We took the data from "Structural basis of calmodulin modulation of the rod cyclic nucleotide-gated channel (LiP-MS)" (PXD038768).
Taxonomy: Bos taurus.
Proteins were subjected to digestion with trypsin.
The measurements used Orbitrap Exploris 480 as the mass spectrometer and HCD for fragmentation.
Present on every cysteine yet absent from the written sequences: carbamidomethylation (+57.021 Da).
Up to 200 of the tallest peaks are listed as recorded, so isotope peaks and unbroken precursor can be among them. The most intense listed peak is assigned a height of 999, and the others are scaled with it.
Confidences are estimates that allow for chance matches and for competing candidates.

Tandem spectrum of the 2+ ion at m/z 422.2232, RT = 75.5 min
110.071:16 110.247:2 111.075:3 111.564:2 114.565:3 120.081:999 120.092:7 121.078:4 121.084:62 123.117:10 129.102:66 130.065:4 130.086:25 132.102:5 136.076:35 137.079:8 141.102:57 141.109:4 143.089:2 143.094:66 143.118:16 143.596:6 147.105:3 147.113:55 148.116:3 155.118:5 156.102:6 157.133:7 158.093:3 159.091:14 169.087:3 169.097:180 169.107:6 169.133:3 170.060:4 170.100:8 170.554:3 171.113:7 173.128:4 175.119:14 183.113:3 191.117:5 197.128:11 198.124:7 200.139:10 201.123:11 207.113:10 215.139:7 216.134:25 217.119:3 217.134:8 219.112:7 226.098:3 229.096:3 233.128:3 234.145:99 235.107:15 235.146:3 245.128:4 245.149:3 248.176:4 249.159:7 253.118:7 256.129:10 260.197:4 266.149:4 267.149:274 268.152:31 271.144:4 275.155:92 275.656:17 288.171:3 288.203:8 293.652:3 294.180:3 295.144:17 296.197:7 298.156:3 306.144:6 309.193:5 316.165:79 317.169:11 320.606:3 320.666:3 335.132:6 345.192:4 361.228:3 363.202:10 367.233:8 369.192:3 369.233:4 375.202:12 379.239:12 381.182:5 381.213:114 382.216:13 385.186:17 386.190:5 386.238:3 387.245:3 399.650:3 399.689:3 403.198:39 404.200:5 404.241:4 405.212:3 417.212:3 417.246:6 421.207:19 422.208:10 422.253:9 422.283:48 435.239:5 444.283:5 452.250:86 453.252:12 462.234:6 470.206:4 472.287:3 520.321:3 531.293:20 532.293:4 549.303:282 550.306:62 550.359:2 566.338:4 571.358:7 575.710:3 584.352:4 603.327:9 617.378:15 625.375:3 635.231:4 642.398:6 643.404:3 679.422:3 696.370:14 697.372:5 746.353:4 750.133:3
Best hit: FFPAFSK [0.99]
Bond coverage: 6 of 6 | Protein: Clusterin-like protein 1 (CLUL1, Q3ZRW9) | Protein's organism: Bos taurus | Observed mass: 842.432 Da | Cleavage: one end was not made by the enzyme | Order taken from the database: none
Fragment ions: 120.08 is imm(F) | 121.08 is imm(F) 13C | 129.10 is y1-H2O | 130.09 is y1-NH3 | 141.10 is int PA-CO | 147.11 is y1 | 148.12 is y1 13C | 169.10 is int PA | 191.12 is int AF-CO | 207.11 is int FS-CO | 216.13 is y2-H2O | 217.12 is y2-NH3 | 217.13 is int FP-CO | 219.11 is int AF | 234.15 is y2 | 235.11 is int FS | 235.15 is y2 13C | 245.13 is int FP | 266.15 is y5-H2O(2+) | 267.15 is a2 | 268.15 is a2 13C | 275.16 is y5(2+) | 275.66 is y5(2+) 13C | 295.14 is b2 | 306.14 is int AFS | 316.17 is int FPA | 317.17 is int FPA 13C | 363.20 is y3-H2O | 381.21 is y3 | 382.22 is y3 13C | 403.20 is int PAFS | 404.20 is int PAFS 13C | 452.25 is y4 | 453.25 is y4 13C | 531.29 is y5-H2O | 532.29 is y5-H2O 13C | 549.30 is y5 | 550.31 is y5 13C | 696.37 is y6 | 697.37 is y6 13C